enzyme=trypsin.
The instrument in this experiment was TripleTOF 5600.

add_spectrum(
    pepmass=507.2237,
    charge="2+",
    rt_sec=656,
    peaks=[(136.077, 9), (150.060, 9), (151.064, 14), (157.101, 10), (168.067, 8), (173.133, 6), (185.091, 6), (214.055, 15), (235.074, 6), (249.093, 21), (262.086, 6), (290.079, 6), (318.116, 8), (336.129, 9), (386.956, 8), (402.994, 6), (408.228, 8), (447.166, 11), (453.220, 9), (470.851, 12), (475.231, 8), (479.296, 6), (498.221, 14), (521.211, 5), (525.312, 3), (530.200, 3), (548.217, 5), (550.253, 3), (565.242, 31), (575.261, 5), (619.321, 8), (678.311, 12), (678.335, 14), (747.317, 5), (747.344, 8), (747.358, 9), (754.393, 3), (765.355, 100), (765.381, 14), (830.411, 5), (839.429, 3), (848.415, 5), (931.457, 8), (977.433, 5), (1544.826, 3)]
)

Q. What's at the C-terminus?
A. Arginine, i.e. R.

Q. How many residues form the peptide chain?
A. It contains 8 residues.

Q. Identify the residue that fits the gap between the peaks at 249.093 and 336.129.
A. That is a gap of 87.036, so it matches serine (S) (residue mass 87.032).

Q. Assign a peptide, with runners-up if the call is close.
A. TM[Oxidation]SITC[Carbamidomethyl]ER
Probability correct: 99%

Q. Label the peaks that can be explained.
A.
  249.093 b2
  262.086 internal TC[Carbamidomethyl]
  318.116 b3-18
  336.129 b3
  447.166 y3-17
  475.231 precursor-64^2
  498.221 precursor-18^2
  548.217 y4-17
  550.253 b5
  565.242 y4
  678.335 y5
  747.344 y6-18
  765.355 y6

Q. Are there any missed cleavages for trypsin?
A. It has none.

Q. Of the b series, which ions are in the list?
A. b2, b3 and b5.

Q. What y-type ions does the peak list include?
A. y4, y5 and y6.